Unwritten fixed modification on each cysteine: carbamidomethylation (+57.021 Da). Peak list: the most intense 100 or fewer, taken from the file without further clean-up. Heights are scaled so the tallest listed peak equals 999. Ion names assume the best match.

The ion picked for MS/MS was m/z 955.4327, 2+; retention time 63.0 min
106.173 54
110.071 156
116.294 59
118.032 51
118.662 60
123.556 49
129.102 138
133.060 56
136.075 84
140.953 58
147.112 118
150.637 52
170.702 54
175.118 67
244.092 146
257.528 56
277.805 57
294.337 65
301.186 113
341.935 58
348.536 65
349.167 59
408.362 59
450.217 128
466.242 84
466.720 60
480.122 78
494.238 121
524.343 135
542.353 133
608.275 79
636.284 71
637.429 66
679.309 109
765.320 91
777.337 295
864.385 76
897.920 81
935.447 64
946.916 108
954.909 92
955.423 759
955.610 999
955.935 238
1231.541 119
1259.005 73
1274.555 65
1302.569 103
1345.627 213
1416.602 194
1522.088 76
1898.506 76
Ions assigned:
147.112: y1
349.167: y3
450.217: y4
636.284: y6
765.320: y7
864.385: y8
1231.541: y11
1302.569: y12
1416.602: y13
777.337: y14++
897.920: y16++
244.092: b2
494.238: b4
608.275: b5
679.309: b6
1274.555: b11
1345.627: b12
129.102: y1-H2O
946.916: precursor-NH3++
955.423: precursor++
110.071: imm(H)
136.075: imm(Y)
Sequence: DQLHNAGFYVEADTSDK, probability 99%
Elemental formula: C82H120N22O31; Calculated mass: 1908.8490 Da; Share of listed intensity explained: 51%; Cleavages seen: 13 of 16; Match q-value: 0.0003; Neutral mass: 1908.851 Da; Residues the ladder does not order: G7-Y9, S15-D16

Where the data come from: Species sampled: Marchantia polymorpha. The sample: run type: fraction series; material: thallus with rhizoids; pooled conditions: Tak-1, Tak-2, Mpfer-1, Mpmri-1; extract: strong cation exchange fractionation; fraction: SCX fraction 5. Digestion protease: trypsin. Note that the data were acquired on Q Exactive Plus with HCD fragmentation.